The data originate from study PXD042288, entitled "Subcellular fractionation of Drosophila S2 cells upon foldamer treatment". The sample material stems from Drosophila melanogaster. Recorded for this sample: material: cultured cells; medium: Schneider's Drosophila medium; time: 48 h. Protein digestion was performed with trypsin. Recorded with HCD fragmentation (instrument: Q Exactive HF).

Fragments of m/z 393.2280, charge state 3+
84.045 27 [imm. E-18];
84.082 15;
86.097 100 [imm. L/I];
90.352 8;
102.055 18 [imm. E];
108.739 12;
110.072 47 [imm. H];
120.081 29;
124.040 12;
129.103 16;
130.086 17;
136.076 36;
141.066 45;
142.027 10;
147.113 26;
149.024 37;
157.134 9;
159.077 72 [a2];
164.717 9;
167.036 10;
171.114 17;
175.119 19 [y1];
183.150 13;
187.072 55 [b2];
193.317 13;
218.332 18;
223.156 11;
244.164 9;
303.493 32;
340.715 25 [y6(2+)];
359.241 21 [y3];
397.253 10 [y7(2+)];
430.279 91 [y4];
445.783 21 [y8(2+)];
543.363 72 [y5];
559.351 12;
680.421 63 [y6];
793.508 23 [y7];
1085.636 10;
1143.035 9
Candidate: GETPLHIAIAR
Certainty: confident, 99%
Mass error: +0.6 ppm
Intensity explained: 60%
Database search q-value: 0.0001
Order not shown by the fragments: G1-E2, I9-A10